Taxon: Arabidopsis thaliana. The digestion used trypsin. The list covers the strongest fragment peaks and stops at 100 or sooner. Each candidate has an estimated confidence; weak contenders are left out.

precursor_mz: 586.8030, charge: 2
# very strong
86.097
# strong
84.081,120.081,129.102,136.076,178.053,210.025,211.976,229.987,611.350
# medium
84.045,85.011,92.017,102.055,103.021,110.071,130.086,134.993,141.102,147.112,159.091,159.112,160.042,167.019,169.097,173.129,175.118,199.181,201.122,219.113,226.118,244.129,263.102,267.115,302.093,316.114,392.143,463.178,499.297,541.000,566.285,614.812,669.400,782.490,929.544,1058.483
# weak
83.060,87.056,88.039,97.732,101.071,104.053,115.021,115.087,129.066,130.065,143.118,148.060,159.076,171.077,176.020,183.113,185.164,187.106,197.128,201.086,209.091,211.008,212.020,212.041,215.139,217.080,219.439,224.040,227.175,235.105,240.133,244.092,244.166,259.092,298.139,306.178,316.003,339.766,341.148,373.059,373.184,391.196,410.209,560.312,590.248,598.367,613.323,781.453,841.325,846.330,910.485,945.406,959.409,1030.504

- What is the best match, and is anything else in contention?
  1. FDEAVPPLER (probable, 95%)

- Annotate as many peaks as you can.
  immonium E-18	84.045
immonium L/I	86.097
immonium D	88.039
immonium E	102.055
immonium F	120.081
y1	175.118
a2	235.105
b2	263.102
y5^2+	306.178
int DEA	316.114
b3	392.143
b4	463.178
y5	611.350
y7	781.453
y8	910.485